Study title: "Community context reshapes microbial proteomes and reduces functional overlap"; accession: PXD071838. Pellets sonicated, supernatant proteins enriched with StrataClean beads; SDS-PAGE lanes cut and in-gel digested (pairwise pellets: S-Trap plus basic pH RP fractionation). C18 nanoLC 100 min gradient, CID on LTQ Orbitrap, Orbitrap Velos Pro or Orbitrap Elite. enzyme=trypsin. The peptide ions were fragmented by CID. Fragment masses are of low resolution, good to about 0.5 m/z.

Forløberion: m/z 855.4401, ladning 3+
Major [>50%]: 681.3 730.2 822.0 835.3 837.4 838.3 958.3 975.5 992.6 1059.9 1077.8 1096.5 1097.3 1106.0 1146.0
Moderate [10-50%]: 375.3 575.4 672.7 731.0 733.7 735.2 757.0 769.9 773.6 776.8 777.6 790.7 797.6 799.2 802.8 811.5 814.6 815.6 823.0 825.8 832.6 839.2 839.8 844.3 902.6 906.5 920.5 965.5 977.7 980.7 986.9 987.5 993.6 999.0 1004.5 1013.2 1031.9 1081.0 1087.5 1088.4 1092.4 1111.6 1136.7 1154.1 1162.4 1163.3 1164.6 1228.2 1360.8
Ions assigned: y16^2 = 838.3, y22^2 = 1106.0, y9 = 992.6, b15^2 = 681.3, y23^2 = 1162.4, y3 = 375.3, b18^2 = 844.3, y9 13C = 993.6, b9 = 832.6, b6 or y5 = 575.4, b15 = 1360.8
Assignment: AAVLGYGTVGSGVVEVLDTNSAEVEK
Posterior probability: 0.90
Mods: none; Elemental formula: C111H182N28O41; Precursor mass error: -1.3 ppm; Cleavages seen: 8 of 25; Taxon: Butyrivibrio fibrisolvens